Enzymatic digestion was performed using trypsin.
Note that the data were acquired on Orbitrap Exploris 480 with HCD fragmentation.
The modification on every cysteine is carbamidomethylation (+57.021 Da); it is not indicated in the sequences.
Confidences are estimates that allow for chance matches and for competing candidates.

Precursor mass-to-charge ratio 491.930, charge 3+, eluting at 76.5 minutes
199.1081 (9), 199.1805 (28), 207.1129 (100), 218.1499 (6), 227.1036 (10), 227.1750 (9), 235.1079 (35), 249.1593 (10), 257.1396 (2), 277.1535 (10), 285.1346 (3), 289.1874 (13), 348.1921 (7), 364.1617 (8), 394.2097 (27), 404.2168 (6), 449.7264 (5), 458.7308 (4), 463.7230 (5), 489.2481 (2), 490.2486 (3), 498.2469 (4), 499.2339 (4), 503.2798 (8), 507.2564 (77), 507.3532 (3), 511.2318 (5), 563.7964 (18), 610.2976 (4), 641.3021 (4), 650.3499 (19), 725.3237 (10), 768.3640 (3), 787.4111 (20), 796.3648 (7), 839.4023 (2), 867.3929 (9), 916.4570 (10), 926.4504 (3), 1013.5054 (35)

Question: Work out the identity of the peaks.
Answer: 199.1081: PE-CO internal | 199.1805: LL-CO internal | 207.1129: a2+ | 218.1499: y2+ | 227.1036: PE internal | 227.1750: LL internal | 235.1079: b2+ | 249.1593: YL-CO internal | 257.1396: HF-CO internal | 277.1535: YL internal | 285.1346: HF internal | 289.1874: y3+ | 348.1921: b3+ | 364.1617: PEH internal | 394.2097: y7++ | 404.2168: y4+ | 449.7264: y8-H2O++ | 458.7308: y8++ | 498.2469: y9-H2O++ | 499.2339: HFVD internal | 503.2798: y5+ | 507.2564: y9++ | 511.2318: PEHF internal | 563.7964: y10++ | 610.2976: PEHFV internal | 650.3499: y6+ | 725.3237: PEHFVD internal | 787.4111: y7+ | 916.4570: y8+ | 1013.5054: y9+

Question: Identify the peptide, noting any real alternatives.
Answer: AYLLPEHFVDAAK (confidence 0.99)

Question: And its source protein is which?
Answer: S-formylglutathione hydrolase (RvY_02514-1, A0A1D1UK05, Ramazzottius varieornatus), residues 238 to 250.

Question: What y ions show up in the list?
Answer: y2, y3, y4, y5, y6, y7, y8, y9 and y10.

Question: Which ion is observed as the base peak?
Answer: The peak at m/z 207.1129 is assigned to a2+, which represents the first 2 residues (AY), charge 1+, minus CO.